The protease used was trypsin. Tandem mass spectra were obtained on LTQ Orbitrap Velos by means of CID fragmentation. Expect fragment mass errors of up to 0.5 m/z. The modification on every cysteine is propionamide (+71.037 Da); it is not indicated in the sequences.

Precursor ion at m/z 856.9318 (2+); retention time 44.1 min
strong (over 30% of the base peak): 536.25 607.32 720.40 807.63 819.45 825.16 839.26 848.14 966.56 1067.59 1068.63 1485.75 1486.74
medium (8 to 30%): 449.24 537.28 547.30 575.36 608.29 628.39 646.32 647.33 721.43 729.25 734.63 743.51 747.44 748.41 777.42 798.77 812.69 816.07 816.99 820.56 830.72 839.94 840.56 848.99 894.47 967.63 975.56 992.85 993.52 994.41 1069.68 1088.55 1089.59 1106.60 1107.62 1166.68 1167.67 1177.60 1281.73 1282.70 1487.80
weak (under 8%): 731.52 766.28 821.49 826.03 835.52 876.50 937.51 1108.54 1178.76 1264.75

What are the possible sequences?
1. VQGM(ox)DVTFVIASSSQK [0.99]

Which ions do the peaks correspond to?
y4 at 449.24, y5 at 536.25, y5 M+1 at 537.28, b5 at 547.30, y6 at 607.32, y6 M+1 at 608.29, b6-H2O at 628.39, b6 at 646.32, b6 M+1 at 647.33, y7 at 720.40, y7 M+1 at 721.43, b7-H2O at 729.25, y14^2+ at 743.51, b7 at 747.44, y15^2+ at 807.63, y8 at 819.45, y8 M+1 at 820.56, precursor-H2O^2+ at 848.14, b8-H2O at 876.50, b8 at 894.47, y9 at 966.56, y9 M+1 at 967.63, b9-H2O at 975.56, b9 at 993.52, b9 M+1 at 994.41, y10 at 1067.59, y10 M+1 at 1068.63, b10-H2O at 1088.55, b10-NH3 at 1089.59, b10 at 1106.60, b10 M+1 at 1107.62, y11 at 1166.68, y11 M+1 at 1167.67, b11 at 1177.60, b11 M+1 at 1178.76, y12 at 1281.73, y12 M+1 at 1282.70, y14 at 1485.75, y14 M+1 at 1486.74